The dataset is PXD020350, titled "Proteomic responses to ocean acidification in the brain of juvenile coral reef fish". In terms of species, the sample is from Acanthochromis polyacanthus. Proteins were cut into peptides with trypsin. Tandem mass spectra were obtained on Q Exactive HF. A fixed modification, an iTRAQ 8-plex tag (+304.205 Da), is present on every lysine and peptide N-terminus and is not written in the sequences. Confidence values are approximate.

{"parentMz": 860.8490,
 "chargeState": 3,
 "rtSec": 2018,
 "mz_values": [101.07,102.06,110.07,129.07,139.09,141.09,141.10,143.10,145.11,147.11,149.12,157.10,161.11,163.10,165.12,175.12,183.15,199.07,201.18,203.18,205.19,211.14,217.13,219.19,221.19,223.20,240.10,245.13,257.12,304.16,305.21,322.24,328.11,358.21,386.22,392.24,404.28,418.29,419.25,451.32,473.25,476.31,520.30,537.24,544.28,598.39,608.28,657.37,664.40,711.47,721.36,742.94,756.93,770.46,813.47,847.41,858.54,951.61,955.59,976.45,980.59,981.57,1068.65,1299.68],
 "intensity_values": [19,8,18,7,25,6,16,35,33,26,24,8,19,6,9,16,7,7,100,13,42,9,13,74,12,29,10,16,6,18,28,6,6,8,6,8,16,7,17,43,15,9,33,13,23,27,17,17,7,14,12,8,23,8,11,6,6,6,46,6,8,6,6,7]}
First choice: VKDTFQGQLPFLFK
Est. probability: 99%
Modifications: only the fixed ones
Elemental formula: C102[13C]21H194N27[15N]3O29
Calculated monoisotopic mass: 2579.5244 Da
Error: +0.3 ppm
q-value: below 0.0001
Species: Acanthochromis polyacanthus
Observed mass: 2579.525 Da
Order not fixed by the main ion series: K2-D3, T4-Q6, G7-Q8
Fragment assignments:
imm(Q) 101.07
tag ion 305.21
b1 404.28
y1 451.32
b3^2 476.31
y2 598.39
b6^2 664.40
y3 711.47
b8^2 756.93
b9^2 813.47
y4 858.54
b3 951.61
y5 955.59